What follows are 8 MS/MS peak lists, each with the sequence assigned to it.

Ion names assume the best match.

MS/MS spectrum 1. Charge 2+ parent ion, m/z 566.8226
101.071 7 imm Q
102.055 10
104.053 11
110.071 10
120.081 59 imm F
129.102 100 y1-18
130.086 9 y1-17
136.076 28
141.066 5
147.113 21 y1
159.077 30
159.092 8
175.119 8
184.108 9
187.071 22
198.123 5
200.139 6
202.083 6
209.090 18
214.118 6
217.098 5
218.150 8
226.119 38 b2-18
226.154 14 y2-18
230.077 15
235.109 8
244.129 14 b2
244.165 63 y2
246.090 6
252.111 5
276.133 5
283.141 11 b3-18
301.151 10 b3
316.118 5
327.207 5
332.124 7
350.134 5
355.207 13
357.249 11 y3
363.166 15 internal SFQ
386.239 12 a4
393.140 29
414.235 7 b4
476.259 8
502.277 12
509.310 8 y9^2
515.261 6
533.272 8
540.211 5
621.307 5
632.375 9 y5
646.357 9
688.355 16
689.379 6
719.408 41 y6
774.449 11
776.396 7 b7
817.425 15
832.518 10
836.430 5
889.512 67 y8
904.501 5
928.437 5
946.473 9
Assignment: DKGISFQLPK
How sure: confident

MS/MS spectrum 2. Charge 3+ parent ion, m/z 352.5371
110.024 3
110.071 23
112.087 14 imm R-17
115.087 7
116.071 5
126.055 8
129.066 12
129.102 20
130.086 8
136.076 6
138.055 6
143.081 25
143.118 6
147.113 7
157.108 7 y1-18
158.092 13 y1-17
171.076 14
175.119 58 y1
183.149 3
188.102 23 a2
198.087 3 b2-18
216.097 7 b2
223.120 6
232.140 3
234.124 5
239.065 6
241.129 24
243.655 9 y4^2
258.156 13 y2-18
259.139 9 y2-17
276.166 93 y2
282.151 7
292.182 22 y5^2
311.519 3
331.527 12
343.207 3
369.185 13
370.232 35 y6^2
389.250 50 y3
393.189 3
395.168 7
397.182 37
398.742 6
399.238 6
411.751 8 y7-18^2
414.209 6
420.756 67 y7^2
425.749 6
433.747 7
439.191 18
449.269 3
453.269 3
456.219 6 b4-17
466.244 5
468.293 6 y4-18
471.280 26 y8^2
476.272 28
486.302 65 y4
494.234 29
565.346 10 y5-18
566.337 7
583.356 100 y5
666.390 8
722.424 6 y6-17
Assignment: NTTRPPLTR
How sure: confident

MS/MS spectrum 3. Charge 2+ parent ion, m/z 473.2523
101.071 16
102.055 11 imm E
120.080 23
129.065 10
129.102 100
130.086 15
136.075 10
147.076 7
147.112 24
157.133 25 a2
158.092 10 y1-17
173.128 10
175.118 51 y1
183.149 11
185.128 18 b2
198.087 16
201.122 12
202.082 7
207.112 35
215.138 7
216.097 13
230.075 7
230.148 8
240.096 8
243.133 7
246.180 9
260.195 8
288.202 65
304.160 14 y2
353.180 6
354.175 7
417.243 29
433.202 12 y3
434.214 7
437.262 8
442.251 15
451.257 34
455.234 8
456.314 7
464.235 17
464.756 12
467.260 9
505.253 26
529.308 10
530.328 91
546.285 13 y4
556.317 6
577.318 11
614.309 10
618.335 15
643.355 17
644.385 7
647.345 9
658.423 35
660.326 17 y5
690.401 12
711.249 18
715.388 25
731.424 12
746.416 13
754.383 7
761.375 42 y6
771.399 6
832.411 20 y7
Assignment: LATNIEER
How sure: confident

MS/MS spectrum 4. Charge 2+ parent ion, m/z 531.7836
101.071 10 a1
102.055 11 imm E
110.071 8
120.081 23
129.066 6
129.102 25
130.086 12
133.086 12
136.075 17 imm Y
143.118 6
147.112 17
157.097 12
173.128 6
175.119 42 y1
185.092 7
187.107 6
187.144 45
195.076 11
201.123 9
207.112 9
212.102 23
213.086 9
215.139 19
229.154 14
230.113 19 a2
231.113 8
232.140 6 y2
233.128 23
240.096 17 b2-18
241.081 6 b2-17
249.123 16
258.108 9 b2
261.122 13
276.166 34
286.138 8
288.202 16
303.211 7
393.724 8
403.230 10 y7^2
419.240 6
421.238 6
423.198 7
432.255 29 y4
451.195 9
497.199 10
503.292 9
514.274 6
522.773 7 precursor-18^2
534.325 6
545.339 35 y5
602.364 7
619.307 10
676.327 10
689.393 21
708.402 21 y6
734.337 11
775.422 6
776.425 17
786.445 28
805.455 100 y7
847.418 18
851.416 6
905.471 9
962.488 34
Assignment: QEPYLSLGR
How sure: confident

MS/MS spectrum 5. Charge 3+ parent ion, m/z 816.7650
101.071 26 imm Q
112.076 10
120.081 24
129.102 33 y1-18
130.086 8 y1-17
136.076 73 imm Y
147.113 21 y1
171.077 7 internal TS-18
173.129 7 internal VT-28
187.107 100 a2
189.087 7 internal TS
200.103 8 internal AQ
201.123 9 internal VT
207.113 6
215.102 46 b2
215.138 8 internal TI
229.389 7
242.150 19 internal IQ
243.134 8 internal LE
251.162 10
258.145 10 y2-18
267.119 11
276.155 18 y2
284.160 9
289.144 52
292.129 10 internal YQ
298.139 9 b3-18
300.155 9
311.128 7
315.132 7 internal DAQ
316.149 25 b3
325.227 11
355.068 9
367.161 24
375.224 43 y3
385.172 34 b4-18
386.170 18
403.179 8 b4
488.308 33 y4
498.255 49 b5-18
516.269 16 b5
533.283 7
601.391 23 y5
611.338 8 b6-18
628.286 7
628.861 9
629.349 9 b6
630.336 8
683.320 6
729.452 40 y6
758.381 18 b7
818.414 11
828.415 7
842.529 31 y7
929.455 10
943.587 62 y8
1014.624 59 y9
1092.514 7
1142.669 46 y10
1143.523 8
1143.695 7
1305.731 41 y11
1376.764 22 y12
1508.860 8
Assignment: DVTSLLEDAQAYQATIQLLVEK
How sure: confident

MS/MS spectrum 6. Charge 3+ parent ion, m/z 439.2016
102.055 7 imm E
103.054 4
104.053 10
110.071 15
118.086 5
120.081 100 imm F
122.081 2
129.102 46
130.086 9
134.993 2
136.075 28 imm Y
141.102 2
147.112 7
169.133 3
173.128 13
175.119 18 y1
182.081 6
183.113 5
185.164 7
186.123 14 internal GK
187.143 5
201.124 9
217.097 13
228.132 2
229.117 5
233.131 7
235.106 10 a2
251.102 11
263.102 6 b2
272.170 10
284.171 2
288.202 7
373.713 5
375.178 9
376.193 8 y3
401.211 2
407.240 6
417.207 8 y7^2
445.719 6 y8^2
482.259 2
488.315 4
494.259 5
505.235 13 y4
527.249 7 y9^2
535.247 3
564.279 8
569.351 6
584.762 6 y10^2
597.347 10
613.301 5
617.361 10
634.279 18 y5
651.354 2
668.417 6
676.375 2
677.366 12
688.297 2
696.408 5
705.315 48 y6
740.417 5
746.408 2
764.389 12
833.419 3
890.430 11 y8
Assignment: FDYGKAEESNR
How sure: confident

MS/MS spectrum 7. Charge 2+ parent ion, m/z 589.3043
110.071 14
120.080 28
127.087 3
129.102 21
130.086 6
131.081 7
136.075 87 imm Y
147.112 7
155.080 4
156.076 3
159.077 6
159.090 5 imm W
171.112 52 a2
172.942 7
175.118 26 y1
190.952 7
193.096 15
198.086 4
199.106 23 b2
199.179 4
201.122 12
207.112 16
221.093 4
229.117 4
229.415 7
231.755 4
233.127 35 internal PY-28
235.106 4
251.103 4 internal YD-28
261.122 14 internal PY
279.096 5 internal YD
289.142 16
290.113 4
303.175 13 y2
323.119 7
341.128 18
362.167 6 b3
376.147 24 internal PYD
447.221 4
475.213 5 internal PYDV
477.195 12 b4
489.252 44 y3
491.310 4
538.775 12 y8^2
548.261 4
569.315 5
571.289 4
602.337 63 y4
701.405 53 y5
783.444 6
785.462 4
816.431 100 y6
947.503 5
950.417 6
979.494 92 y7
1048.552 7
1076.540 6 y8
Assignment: TPYDVLWQR
How sure: confident

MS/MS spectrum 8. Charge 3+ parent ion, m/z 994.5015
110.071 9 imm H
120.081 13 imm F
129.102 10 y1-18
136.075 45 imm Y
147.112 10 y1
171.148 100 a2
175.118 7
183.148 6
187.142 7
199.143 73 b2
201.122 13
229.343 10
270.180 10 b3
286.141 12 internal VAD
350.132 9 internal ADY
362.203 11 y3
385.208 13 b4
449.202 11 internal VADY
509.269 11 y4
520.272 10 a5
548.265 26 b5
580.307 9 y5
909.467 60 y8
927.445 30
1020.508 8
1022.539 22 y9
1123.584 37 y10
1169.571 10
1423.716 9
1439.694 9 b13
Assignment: VVADYVLENAHEVQYQTITDLAFNTK
How sure: probable

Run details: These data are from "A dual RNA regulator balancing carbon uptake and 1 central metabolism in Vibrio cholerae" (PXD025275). Sampled organism(s): Vibrio cholerae O1 biovar El Tor str. N16961. Co-immunoprecipitation proteomics to identify proteins binding the small protein VcdP in Vibrio cholerae. Wild-type cells carrying an empty vector control or a SPA-tagged VcdP over-expression plasmid were pulled down with anti-FLAG antibody, in three replicates each. Sample details: material: cell lysate immunoprecipitate; genotype: wild type with empty vector control; treatment: anti-FLAG pull-down; medium: LB; time: mid-log phase. enzyme=trypsin. Fragmentation was carried out by HCD, with Q Exactive Plus as the instrument.